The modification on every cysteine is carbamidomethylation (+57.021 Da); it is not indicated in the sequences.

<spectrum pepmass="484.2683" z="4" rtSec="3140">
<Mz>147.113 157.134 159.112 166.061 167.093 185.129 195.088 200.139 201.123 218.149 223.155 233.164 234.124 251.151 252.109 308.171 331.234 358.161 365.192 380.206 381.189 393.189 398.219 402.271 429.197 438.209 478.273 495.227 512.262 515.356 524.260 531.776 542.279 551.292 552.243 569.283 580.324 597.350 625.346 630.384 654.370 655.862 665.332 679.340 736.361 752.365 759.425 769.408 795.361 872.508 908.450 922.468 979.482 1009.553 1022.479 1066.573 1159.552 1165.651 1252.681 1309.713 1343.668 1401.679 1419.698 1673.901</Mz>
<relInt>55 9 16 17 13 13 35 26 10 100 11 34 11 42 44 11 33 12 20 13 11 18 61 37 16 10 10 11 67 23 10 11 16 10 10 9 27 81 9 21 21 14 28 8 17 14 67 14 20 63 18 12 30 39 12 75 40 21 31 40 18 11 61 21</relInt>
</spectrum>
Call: FIHNLGSVGHIEDIAIAK [0.99]
Modified residues: none
Formula: C88H140N24O25
Precursor error: +1.0 ppm
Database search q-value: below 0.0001
Species: Sordaria macrospora
Order not shown by the fragments: F1-I2, V8-H10
Annotation:
m/z 147.11: y1
m/z 218.15: y2
m/z 331.23: y3
m/z 402.27: y4
m/z 515.36: y5
m/z 630.38: y6
m/z 759.43: y7
m/z 872.51: y8
m/z 1165.65: y11
m/z 1252.68: y12
m/z 1309.71: y13
m/z 1673.90: y16
m/z 398.22: b3
m/z 512.26: b4
m/z 625.35: b5
m/z 769.41: b7
m/z 531.78: b10^2+
m/z 1419.70: b13
m/z 200.14: y2-H2O
m/z 201.12: y2-NH3
m/z 380.21: b3-H2O
m/z 752.37: b7-NH3
m/z 1401.68: b13-H2O
m/z 233.16: a2
m/z 597.35: a5
m/z 157.13: int(IA-CO)
m/z 167.09: int(GH-CO)
m/z 185.13: int(IA)
m/z 195.09: int(GH)
m/z 223.16: int(IH-CO)
m/z 251.15: int(IH)
m/z 252.11: int(HN)
m/z 308.17: int(GHI)
m/z 358.16: int(IED)
m/z 365.19: int(IHN)
m/z 381.19: int(SVGH)
m/z 429.20: int(EDIA)

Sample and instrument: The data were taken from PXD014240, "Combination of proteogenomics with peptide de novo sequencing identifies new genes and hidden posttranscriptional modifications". Taxon: Sordaria macrospora. The sample: strain: R19027 (wild type); genotype: wild type; genome: PRJNA391581; material: mycelium; time: 7 days; medium: BMM liquid medium; method: trypsin digestion, pH 8. Proteins were subjected to digestion with trypsin.